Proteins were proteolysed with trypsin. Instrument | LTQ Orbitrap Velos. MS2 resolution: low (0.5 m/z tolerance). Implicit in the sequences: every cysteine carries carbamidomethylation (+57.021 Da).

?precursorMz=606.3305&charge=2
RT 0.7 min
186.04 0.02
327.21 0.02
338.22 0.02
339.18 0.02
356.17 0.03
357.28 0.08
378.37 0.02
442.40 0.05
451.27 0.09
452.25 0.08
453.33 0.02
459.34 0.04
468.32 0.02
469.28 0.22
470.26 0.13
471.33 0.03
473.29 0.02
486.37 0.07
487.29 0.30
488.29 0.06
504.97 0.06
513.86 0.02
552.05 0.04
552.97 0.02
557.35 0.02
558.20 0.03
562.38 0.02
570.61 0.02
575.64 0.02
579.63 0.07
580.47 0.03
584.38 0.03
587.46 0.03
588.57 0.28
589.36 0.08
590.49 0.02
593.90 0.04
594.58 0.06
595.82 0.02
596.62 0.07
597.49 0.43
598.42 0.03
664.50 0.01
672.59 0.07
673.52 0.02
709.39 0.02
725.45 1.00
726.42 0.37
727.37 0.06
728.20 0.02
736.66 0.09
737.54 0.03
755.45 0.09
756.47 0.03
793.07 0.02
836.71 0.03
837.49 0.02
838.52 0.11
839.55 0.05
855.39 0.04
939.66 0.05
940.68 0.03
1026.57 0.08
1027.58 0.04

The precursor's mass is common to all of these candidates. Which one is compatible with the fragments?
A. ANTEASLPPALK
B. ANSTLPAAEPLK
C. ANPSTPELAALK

The peptide is ANSTLPAAEPLK (B).

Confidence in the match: 99%
Peak assignments: 357.28 y3; 486.37 y4; 557.35 y5; 725.45 y7; 838.52 y8; 939.66 y9; 1026.57 y10; 513.86 y10^2; 487.29 b5; 584.38 b6; 855.39 b9; 356.17 b4-H2O; 709.39 b8-NH3; 459.34 a5; 469.28 b5-H2O or y4-NH3; 597.49 precursor-H2O^2; 488.29 b5+i; 839.55 y8+i; 940.68 y9+i; 1027.58 y10+i